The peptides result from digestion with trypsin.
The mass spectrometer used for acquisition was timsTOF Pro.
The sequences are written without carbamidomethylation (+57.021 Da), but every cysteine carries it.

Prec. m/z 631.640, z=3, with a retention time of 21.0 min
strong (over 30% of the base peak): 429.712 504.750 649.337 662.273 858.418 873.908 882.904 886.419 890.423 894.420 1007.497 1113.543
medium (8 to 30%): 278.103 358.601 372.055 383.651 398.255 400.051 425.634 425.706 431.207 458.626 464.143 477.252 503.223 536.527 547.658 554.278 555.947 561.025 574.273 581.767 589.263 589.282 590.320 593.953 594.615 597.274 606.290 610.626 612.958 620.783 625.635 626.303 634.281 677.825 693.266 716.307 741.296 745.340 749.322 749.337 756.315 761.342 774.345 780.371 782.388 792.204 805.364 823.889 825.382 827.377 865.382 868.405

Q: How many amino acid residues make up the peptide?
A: Peptide length = 16 residues.

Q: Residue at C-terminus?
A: K = lysine.

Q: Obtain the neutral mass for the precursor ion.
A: The neutral mass is 1891.898 Da, from (m/z − 1.00728) × 3.

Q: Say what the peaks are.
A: parent-H2O³⁺ 625.635, y5 649.337, b6 716.307, b7-NH3 756.315, y6 780.371, y13²⁺ 782.388, b14²⁺ 805.364, y14-H2O²⁺ 823.889, b15-NH3²⁺ 865.382, b8-H2O 868.405, b15²⁺ 873.908, b8 886.419, y15²⁺ 890.423, y7 894.420, y8 1007.497, b10 1113.543

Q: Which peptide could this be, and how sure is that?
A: IDTDRDGIINMHDLHK (confident, 99%)

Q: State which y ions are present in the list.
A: y5, y6, y7, y8, y13 and y15.

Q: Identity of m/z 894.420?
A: The signal at m/z 894.420 corresponds to y7, namely the last 7 residues (NMHDLHK), charge 1+.